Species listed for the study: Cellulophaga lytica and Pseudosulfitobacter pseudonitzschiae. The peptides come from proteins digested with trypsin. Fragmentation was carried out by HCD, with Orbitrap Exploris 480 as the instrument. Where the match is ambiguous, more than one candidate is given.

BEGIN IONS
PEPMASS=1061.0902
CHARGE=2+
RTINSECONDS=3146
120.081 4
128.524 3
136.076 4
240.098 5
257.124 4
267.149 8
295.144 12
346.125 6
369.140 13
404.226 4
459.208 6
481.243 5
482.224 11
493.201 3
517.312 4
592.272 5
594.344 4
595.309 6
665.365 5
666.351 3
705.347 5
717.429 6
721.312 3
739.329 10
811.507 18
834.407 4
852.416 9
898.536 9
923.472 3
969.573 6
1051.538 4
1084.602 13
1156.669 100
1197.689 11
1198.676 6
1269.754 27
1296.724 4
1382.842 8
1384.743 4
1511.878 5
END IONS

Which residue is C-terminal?
Arginine, i.e. R.

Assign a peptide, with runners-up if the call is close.
FFVSEEILPQTLSLLQTR - very strong, 99%

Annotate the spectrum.
1156.67 is y10, 1269.75 is y11, 295.14 is b2, 739.33 is b6, 852.42 is b7, 1382.84 is y12, 267.15 is a2, 717.43 is y6, 459.21 is int(SEEI), 346.13 is int(SEE), 1511.88 is y13, 592.27 is b5-H2O, 481.24 is b4, 517.31 is y4, 834.41 is b7-H2O, 404.23 is y3, 120.08 is immonium F, 721.31 is b6-H2O

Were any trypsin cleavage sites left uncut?
Missed cleavages: none.

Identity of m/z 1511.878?
The peak at m/z 1511.878 comes from y13, that is, the last 13 residues (EILPQTLSLLQTR), charge 1+.